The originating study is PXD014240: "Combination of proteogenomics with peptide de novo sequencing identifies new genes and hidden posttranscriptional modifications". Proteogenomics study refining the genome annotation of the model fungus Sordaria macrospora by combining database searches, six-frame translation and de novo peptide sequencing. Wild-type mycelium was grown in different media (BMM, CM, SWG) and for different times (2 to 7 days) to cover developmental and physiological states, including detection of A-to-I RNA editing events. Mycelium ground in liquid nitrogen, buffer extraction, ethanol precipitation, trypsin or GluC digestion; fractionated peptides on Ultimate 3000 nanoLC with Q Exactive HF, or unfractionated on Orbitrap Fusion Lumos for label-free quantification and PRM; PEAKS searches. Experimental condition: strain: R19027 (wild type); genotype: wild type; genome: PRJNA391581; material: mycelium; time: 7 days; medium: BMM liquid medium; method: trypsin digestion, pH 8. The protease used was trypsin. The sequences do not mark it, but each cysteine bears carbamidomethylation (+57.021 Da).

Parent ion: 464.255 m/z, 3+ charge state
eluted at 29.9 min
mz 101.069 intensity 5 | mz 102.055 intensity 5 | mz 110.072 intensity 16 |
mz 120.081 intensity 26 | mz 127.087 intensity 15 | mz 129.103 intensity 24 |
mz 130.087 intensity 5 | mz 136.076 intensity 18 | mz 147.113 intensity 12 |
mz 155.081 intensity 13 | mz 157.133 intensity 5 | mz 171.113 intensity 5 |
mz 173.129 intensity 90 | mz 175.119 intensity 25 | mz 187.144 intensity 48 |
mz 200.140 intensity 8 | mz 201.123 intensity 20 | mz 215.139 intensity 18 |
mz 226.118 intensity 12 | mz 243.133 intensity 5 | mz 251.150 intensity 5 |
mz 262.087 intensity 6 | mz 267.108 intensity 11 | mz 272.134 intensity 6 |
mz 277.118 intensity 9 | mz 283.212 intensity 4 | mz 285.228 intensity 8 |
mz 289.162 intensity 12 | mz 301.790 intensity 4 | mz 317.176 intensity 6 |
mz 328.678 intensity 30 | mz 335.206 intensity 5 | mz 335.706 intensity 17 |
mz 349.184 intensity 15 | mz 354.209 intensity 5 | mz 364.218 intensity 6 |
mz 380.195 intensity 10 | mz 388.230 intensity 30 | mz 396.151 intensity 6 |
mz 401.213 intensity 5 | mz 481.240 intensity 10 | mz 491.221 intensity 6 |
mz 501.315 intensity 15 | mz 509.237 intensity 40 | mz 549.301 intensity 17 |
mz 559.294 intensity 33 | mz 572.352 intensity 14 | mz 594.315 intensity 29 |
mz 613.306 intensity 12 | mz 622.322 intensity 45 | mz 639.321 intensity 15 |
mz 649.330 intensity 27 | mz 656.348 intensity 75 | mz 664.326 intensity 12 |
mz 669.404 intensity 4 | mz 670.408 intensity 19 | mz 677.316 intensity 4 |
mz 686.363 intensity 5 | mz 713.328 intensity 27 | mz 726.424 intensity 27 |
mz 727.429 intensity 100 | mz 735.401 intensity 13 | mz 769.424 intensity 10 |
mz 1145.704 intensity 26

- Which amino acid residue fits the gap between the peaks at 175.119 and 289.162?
  The spacing of 114.043 matches asparagine (N), whose residue mass is 114.043.

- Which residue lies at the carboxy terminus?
  R, arginine.

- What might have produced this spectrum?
  * LEEHILPGNVNR (99%)

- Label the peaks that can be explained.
  * 175.12 = y1
* 289.16 = y2
* 388.23 = y3
* 559.29 = y5
* 656.35 = y6
* 328.68 = y6²⁺
* 769.42 = y7
* 243.13 = b2
* 509.24 = b4
* 622.32 = b5
* 735.40 = b6
* 272.13 = y2-NH3
* 491.22 = b4-H2O
* 215.14 = a2
* 481.24 = a4
* 380.20 = int. EHI
* 396.15 = int. EEH
* 102.06 = immonium E
* 110.07 = immonium H

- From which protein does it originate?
  Hypercellular protein HypA (SMACR_06618, A0A8S8ZIF0), residues 1173 to 1184.